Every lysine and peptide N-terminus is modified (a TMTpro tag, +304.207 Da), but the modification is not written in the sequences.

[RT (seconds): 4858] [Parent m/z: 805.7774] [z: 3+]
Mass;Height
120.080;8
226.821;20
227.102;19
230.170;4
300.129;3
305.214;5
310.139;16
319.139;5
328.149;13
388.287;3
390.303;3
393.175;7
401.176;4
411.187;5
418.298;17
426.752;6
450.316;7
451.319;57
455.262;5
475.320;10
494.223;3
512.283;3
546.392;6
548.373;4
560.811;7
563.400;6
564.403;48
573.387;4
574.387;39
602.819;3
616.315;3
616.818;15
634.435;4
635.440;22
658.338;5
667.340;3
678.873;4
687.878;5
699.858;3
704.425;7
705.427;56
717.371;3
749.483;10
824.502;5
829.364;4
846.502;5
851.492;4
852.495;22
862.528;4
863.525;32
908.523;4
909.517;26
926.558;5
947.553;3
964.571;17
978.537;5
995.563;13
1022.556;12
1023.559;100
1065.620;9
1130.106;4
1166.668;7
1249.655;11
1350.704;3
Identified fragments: [(451.319, "y1"), (564.403, "y2"), (635.440, "y3"), (749.483, "y4"), (863.525, "y6"), (964.571, "y7"), (1065.620, "y8"), (1166.668, "y9"), (418.298, "b1"), (475.320, "b2"), (574.387, "b3"), (705.427, "b4"), (852.495, "b5"), (909.517, "b6"), (1023.559, "b7"), (1249.655, "b9"), (1350.704, "b10"), (846.502, "y6-NH3"), (947.553, "y7-NH3"), (687.878, "y11-H2O^2"), (390.303, "a1"), (546.392, "a3"), (824.502, "a5"), (995.563, "a7"), (227.102, "internal-PE"), (300.129, "internal-GGNA"), (310.139, "internal-PET-H2O"), (319.139, "internal-FGN"), (328.149, "internal-PET"), (120.080, "F immonium"), (305.214, "tag ion")]
Peptide: IGVMFGNPETTTGGNALK (very high, 99%)
Calculated mass: 2414.3125 Da
Error: -0.9 ppm
Explained intensity: 77%
Protein: Protein RecA (recA, P62212)
Position in protein: 209-226
Species: Bdellovibrio bacteriovorus
Neutral mass: 2414.310 Da
Residues the ladder does not order: P8-E9

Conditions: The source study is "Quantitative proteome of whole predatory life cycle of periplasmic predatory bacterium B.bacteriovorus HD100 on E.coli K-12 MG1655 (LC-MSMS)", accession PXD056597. Material from Bdellovibrio bacteriovorus HD100 was analysed. The proteins were cleaved with trypsin. For these measurements the instrument was Orbitrap Fusion Lumos.